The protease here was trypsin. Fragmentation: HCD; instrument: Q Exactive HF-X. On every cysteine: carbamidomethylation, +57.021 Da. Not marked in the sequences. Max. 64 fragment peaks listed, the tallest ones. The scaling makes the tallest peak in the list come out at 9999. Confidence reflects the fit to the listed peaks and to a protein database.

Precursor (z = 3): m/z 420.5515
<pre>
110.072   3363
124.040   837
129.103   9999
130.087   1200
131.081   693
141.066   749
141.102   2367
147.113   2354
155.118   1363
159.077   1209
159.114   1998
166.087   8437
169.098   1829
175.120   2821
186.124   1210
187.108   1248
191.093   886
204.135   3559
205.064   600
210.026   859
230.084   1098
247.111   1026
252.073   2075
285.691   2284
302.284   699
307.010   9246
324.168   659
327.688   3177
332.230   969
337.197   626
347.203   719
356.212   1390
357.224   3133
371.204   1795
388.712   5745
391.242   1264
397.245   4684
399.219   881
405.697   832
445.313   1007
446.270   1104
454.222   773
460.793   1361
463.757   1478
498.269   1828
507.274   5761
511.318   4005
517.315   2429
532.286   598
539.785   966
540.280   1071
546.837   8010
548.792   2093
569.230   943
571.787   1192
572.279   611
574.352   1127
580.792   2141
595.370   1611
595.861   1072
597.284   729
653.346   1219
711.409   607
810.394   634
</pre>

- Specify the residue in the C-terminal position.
  The residue is lysine (K).

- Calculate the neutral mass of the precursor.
  Neutral mass: 1258.633 Da; formula: (m/z − 1.00728) × 3.

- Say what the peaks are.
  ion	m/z
y1 +K	147.113
y2 +G	204.135
y3 +K	332.230
y4 +L	445.313
y5 +E	574.352
y6 +H	711.409
y6^2+	356.212
y9^2+ +GGT	463.757
y10^2+ +S	507.274
y11^2+ +M[Oxidation]	580.792
b2 +VM[Oxidation]	247.111
y1-H2O	129.103
y1-NH3	130.087
y2-H2O	186.124
y2-NH3	187.108
y6-H2O^2+	347.203
y10-H2O^2+	498.269
y11-CH4SO^2+	548.792
y11-H2O^2+	571.787
y11-NH3^2+	572.279
precursor-CH4SO^3+	399.219
immonium H	110.072

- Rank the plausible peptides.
  VM[Oxidation]SGGTHELKGK [0.99]